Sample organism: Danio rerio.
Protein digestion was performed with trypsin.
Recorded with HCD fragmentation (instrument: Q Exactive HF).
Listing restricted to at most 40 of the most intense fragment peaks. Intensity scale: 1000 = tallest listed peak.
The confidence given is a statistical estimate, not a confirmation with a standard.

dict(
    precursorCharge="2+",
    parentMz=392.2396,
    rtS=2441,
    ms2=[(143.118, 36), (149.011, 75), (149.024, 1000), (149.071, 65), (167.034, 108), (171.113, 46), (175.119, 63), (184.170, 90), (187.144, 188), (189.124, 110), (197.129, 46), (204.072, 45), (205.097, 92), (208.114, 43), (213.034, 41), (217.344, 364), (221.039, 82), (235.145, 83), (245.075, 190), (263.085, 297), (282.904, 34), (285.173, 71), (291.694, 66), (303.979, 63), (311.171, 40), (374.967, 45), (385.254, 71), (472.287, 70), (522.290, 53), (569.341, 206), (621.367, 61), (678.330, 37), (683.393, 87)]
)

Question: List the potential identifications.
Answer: TLPSPLR
Certainty: confident, 98%
Competing matches: none

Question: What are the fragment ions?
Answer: 175.119 [y1] | 187.144 [a2] | 197.129 [b2-H2O] | 285.173 [y5++] | 385.254 [y3] | 472.287 [y4] | 569.341 [y5]

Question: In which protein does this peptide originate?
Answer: Retinal guanylyl cyclase 2 isoform X1 (gucy2f, A0AC58H9Z6), residues 173 to 179.